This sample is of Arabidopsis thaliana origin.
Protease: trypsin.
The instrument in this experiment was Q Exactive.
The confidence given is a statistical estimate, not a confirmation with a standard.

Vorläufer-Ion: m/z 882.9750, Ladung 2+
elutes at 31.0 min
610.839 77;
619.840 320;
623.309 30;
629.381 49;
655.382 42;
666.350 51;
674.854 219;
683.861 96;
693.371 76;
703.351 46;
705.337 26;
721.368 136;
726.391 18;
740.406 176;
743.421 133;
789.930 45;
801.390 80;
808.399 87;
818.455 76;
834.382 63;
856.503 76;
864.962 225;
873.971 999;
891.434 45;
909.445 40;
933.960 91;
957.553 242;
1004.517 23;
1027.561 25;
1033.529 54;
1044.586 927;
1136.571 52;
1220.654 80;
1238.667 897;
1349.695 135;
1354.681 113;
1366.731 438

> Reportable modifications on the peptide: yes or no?
Yes. What should be reported: carbamidomethylation on H6.

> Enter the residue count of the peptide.
16 residues.

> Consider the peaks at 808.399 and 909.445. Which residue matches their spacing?
Gap 101.046: threonine (T), residue mass 101.048.

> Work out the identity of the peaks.
629.381 y6 | 743.421 y7 | 856.503 y8 | 957.553 y9 | 1044.586 y10 | 1238.667 y11 | 619.840 y11^2+ | 1366.731 y12 | 683.861 y12^2+ | 740.406 y13^2+ | 818.455 y15^2+ | 721.368 b6 | 808.399 b7 | 909.445 b8 | 1136.571 b10 | 726.391 y7-NH3 | 1027.561 y10-NH3 | 1220.654 y11-H2O | 610.839 y11-H2O^2+ | 1349.695 y12-NH3 | 674.854 y12-H2O^2+ | 703.351 b6-H2O | 891.434 b8-H2O | 1004.517 b9-H2O | 693.371 a6 | 873.971 precursor-H2O^2+

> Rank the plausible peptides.
EGVIQH[+57.0215]STINNLGIGR (probable)

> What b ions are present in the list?
b6, b7, b8 and b10.